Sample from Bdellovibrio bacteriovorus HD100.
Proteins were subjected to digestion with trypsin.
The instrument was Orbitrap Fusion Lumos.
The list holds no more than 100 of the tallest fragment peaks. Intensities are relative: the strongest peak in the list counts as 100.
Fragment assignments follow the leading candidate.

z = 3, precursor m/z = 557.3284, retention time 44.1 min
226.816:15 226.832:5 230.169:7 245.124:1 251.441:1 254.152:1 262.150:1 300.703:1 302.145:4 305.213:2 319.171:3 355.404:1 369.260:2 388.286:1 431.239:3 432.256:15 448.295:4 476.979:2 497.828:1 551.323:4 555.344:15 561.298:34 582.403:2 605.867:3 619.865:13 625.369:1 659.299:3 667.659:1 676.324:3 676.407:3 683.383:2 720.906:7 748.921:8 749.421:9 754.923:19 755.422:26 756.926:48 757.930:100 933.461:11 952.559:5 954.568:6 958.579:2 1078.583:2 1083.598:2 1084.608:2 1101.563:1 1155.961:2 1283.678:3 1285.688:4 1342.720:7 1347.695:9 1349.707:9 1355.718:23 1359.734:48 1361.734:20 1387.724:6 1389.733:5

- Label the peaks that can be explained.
  y2+ at 262.15, y3+ at 319.17, y4+ at 432.26, y5+ at 561.30, y6+ at 676.32, y9+ at 933.46, b1++ at 369.26, b3++ at 448.30, b4++ at 497.83, b5++ at 555.34, b6++ at 619.87, b7++ at 676.41, y2-NH3+ at 245.12, y3-NH3+ at 302.15, y6-NH3+ at 659.30, precursor-H2O+++ at 551.32, tag ion at 305.21

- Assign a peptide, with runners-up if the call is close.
  * [TMTpro]-K[TMTpro]GTVDELGSR	0.99

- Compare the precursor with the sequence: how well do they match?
  That is an error of -1.3 ppm, since the calculated m/z is 557.3291.

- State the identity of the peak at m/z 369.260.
  The peak at m/z 369.260 belongs to b1++, i.e. the first residue (K), charge 2+.